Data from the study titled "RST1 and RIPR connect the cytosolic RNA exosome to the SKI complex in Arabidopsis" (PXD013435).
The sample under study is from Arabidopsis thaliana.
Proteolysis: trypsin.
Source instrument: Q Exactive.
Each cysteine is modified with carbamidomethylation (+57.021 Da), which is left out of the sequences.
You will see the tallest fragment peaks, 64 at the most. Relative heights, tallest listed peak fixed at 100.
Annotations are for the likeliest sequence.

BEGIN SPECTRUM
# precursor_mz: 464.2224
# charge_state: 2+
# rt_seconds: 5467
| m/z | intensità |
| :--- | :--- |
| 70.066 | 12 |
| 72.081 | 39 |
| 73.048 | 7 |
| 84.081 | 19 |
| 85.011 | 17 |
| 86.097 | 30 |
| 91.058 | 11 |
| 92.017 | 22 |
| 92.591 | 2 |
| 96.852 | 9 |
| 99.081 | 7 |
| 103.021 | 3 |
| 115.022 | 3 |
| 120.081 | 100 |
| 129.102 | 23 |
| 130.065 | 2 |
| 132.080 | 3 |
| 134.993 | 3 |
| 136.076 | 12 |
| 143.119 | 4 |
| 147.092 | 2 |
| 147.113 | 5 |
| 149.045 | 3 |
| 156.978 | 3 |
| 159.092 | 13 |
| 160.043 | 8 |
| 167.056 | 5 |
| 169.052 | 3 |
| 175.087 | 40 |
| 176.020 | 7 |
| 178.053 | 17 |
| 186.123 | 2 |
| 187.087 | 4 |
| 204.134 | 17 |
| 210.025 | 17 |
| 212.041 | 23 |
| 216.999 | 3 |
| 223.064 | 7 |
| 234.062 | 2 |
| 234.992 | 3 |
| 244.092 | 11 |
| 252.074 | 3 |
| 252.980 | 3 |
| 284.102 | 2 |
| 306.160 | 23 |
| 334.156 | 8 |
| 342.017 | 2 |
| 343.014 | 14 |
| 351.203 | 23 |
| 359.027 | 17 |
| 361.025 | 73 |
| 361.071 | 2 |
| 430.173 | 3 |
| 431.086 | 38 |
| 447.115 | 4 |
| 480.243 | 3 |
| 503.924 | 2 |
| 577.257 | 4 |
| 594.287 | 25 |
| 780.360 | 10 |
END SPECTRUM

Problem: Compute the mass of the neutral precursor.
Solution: Applying (m/z − 1.00728) × 2 yields 926.430 Da.

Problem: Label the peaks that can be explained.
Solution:
y1	147.113
y2	204.134
y3	351.203
y4	480.243
y5	594.287
y6	780.360
b2	334.156
y1-H2O	129.102
y2-H2O	186.123
y5-NH3	577.257
a2	306.160
internal WNE	430.173
Imm-K-NH3	84.081
Imm-F	120.081
Imm-W	159.092

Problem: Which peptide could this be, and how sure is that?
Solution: FWNEFGK, 99%

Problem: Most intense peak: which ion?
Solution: Peak at m/z 120.081, assigned Imm-F: the immonium ion of phenylalanine.

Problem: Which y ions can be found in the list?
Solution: y1, y2, y3, y4, y5 and y6.